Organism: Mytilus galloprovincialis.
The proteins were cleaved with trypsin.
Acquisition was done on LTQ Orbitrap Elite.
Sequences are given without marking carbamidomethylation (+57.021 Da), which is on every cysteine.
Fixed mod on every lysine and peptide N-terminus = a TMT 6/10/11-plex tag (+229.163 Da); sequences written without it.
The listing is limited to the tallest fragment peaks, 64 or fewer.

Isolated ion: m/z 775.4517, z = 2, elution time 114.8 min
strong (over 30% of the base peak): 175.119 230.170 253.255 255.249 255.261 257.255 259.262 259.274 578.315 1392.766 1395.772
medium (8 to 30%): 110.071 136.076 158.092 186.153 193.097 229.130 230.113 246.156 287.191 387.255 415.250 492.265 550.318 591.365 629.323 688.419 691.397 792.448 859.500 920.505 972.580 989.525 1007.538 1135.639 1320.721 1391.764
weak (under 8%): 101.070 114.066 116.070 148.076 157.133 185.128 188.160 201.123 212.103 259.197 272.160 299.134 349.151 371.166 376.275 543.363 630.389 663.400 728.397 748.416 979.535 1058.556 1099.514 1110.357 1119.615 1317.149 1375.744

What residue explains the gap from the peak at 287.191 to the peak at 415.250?
Spacing 128.059 -> glutamine (Q), residue mass 128.059.

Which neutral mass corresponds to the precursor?
The neutral mass is 1548.889 Da, from (m/z − 1.00728) × 2.

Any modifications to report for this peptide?
No, there is none to report.

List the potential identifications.
GQYLTQSLAIAR - 99%

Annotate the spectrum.
imm(Q): 101.070
imm(Y): 136.076
y1-NH3: 158.092
y1: 175.119
y2-NH3: 229.130
whole tag: 230.170
y2: 246.156
a1: 259.197
internal SLA: 272.160
b1: 287.191
a2: 387.255
b2: 415.250
y5: 543.363
a3: 550.318
b3: 578.315
y6: 630.389
a4: 663.400
b4: 691.397
b5: 792.448
y8: 859.500
b6: 920.505
y9: 972.580
a7: 979.535
b7-H2O: 989.525
b7: 1007.538
y10: 1135.639

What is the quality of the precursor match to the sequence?
Taking 775.4486 as the calculated m/z, the error equals +4.0 ppm.